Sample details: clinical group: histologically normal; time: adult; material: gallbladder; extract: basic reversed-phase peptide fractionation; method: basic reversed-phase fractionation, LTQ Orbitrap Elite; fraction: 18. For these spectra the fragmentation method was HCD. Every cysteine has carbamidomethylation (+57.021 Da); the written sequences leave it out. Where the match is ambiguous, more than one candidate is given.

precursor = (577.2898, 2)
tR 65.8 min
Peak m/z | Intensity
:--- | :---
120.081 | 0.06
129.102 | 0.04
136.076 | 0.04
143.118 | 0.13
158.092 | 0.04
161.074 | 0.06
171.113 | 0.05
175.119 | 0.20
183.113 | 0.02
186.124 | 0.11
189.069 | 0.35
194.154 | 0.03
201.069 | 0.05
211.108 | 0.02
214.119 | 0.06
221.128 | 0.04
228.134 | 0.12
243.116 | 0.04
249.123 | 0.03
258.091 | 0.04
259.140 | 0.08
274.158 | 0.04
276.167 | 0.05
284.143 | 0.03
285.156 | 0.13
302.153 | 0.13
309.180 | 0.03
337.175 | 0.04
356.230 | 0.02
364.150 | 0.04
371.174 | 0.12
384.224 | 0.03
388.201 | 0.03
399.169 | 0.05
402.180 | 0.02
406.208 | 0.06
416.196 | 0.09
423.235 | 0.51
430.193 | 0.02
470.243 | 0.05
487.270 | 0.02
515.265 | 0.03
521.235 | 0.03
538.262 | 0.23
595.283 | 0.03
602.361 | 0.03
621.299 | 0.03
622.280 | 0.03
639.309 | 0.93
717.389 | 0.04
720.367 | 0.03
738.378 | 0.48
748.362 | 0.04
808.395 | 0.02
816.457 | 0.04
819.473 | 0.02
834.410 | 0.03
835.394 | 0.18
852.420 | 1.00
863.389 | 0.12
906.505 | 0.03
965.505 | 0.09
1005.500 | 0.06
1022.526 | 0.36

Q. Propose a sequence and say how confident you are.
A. MGINVTDFTR (prob. 0.99)

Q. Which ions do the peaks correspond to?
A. 852.42 (y7) | 639.31 (y5) | 423.24 (y3) | 738.38 (y6) | 1022.53 (y9) | 189.07 (b2) | 538.26 (y4) | 175.12 (y1) | 835.39 (y7-NH3) | 143.12 (GI-CO internal) | 302.15 (b3) | 285.16 (GIN internal) | 228.13 (IN internal) | 186.12 (NV-CO internal) | 416.20 (b4) | 965.51 (y8) | 259.14 (y2-NH3) | 161.07 (a2) | 406.21 (y3-NH3) | 214.12 (NV internal) | 120.08 (imm(F)) | 1005.50 (y9-NH3) | 276.17 (y2) | 171.11 (GI internal) | 399.17 (b4-NH3) | 158.09 (y1-NH3) | 274.16 (a3) | 221.13 (FT-CO internal) | 364.15 (TDF internal) | 622.28 (y5-NH3) | 388.20 (a4) | 720.37 (y6-H2O) | 521.24 (y4-NH3) | 384.22 (GINV internal) | 621.30 (y5-H2O) | 834.41 (y7-H2O) | 515.27 (b5) | 284.14 (b3-H2O) | 249.12 (FT internal) | 430.19 (NVTD internal) | 487.27 (a5)